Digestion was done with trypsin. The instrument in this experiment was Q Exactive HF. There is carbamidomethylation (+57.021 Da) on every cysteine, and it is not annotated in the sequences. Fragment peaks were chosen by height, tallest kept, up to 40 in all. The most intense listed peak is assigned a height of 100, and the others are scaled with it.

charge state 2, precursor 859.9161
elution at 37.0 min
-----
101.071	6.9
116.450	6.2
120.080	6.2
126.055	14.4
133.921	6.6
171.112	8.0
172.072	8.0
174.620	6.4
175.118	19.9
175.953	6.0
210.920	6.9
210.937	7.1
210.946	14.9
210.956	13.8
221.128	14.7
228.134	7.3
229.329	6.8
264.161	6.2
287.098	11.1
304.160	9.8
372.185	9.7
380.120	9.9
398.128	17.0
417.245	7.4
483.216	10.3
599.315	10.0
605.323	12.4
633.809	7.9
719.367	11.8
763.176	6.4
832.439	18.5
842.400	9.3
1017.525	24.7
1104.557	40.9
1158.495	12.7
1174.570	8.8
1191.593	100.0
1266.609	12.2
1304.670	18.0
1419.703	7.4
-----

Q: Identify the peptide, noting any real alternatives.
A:
1. GANGDISSGQLNSTLER (99%)

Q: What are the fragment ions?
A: y1 at 175.118, y2 at 304.160, y3 at 417.245, y5 at 605.323, y6 at 719.367, y9 at 1017.525, y10 at 1104.557, y11 at 1191.593, y12 at 1304.670, y13 at 1419.703, y11-NH3 at 1174.570, b5-NH3 at 398.128, a2 at 101.071, internal NG at 172.072, internal LN at 228.134, internal NGD at 287.098